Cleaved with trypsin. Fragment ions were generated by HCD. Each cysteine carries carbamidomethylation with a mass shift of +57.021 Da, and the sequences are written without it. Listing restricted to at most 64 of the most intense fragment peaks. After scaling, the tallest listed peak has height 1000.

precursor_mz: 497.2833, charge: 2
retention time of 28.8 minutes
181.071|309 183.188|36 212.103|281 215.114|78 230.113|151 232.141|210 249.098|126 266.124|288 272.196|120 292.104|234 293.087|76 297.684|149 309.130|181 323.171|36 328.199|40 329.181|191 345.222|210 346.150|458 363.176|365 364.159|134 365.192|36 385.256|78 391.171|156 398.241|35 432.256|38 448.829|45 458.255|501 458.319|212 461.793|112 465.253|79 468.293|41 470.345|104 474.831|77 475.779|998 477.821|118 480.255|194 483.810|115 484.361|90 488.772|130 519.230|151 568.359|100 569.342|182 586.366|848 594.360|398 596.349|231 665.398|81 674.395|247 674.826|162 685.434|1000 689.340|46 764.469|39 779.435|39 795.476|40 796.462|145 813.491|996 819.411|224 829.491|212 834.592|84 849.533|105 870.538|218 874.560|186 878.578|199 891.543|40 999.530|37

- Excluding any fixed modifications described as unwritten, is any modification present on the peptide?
  Yes, it has carbamylation on the N-terminus.

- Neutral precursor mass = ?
  A neutral mass of 992.552 Da follows from (m/z − 1.00728) × 2.

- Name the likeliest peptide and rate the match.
  [+43.0058]-HQVQLLGR
Confidence in the match: 99%

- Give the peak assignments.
  685.434 y6
813.491 y7
586.366 y5
181.071 b1
292.104 b2-NH3
345.222 y3
232.141 y2
569.342 y5-NH3
309.130 b2
391.171 b3-NH3
519.230 b4-NH3
796.462 y7-NH3
488.772 prec-NH3²⁺
215.114 y2-NH3
328.199 y3-NH3

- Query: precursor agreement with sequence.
  Since the calculated m/z is 497.2831, the error works out to +0.5 ppm.

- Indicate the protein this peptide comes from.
  Probable ATP-dependent RNA helicase DDX23 (DDX23, Q9BUQ8), residues 294 to 301.

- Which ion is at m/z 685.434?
  Ion y6 is the peak at m/z 685.434: the last 6 residues (VQLLGR), charge 1+.

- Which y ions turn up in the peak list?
  y2, y3, y5, y6 and y7.